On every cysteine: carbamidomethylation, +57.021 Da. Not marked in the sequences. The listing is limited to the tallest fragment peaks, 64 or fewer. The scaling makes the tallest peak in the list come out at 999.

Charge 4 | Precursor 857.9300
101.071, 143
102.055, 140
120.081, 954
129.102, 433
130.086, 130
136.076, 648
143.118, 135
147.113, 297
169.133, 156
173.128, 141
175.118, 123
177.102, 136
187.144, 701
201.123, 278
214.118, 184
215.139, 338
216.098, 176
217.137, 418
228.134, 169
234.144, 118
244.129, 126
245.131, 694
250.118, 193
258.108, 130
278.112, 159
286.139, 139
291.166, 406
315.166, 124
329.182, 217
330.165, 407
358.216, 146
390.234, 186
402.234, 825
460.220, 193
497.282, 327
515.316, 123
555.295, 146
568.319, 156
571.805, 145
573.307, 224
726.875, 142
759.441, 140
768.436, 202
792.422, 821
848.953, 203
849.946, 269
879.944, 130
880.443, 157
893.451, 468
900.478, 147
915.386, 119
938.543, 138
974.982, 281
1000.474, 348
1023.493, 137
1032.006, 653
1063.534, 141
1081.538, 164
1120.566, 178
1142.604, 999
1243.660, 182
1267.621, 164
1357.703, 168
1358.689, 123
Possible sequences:
1) DKITGQSLGYGFVNYSDPNDADKAINTLNGLK, high
Formula: C150H234N40O52
Calculated mass: 3427.6896 Da
Error: +0.4 ppm
Share of listed intensity explained: 38%
Bonds covered: 11 of 31
Species: Homo sapiens
Neutral mass: 3427.691 Da
Order taken from the database: D1-K2, I3-G9, S16-D17, P18-I25, N26-L31
Fragment matches: 101.071 is immonium Q | 120.081 is immonium F | 129.102 is y1-18 | 130.086 is y1-17 | 136.076 is immonium Y | 147.113 is y1 | 244.129 is b2 | 278.112 is internal GYG | 315.166 is internal ADK | 329.182 is internal QSL | 759.441 is y7 | 792.422 is y15^2 | 893.451 is y17^2 | 900.478 is b9 | 974.982 is y18^2 | 1023.493 is y19-17^2 | 1032.006 is y19^2 | 1063.534 is b10 | 1081.538 is y20^2 | 1120.566 is b11 | 1267.621 is b12

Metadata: Organism: Homo sapiens. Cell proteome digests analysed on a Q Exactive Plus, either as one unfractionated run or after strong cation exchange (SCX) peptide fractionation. Recorded for this sample: method: strong cation exchange fractionation; extract: strong cation exchange peptide fraction; fraction: SCX fraction 4. Digestion of the proteins employed trypsin. Fragmentation was carried out by HCD.